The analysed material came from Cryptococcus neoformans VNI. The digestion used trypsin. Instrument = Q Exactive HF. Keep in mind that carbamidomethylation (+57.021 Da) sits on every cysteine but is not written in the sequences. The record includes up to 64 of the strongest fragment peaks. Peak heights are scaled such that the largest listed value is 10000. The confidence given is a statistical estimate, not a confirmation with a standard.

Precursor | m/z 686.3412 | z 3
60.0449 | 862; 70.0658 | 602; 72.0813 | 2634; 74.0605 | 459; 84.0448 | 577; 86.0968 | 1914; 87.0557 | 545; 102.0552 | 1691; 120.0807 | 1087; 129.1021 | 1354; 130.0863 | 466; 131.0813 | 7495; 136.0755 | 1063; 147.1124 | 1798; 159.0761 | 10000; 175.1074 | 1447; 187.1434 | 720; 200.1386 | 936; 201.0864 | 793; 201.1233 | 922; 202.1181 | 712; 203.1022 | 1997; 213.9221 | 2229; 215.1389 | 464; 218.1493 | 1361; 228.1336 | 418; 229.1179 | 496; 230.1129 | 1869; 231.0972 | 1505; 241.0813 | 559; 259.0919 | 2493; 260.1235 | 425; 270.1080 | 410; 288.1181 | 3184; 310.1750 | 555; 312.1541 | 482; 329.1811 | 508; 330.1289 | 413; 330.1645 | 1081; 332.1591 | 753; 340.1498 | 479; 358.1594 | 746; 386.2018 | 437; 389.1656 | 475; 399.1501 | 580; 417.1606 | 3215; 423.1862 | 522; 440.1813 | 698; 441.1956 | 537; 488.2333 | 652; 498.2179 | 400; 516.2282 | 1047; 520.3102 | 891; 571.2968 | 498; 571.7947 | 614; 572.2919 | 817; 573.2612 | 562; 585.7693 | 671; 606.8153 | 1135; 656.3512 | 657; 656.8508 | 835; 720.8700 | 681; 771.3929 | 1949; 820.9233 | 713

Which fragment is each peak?
a1: 60.0449
immonium P: 70.0658
immonium V: 72.0813
y1(2+): 74.0605
immonium E-18: 84.0448
immonium L/I: 86.0968
immonium E: 102.0552
y1-18: 129.1021
y1-17: 130.0863
a2: 131.0813
immonium Y: 136.0755
y1: 147.1124
b2: 159.0761
AE internal: 201.0864
VT internal: 201.1233
TE-28 internal: 203.1022
VAG internal: 228.1336
EV internal: 229.1179
TE internal: 231.0972
EE-18 internal: 241.0813
EE internal: 259.0919
a3: 260.1235
b3-18: 270.1080
b3: 288.1181
y2: 310.1750
EVT-18 internal: 312.1541
AEE internal: 330.1289
EVT internal: 330.1645
EEV-18 internal: 340.1498
EEV internal: 358.1594
a4: 389.1656
b4-18: 399.1501
b4: 417.1606
a5: 488.2333
b5-18: 498.2179
b5: 516.2282
y4: 520.3102
y10(2+): 571.2968
y10(2+) 13C: 571.7947
y10(2+) 13C2: 572.2919
y11(2+): 606.8153
y12(2+): 656.3512
y12(2+) 13C: 656.8508
y13(2+): 720.8700
y14(2+): 771.3929
y15(2+): 820.9233

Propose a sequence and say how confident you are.
SAEEVTEVAGEYGSKPLYK
Posterior probability: 0.99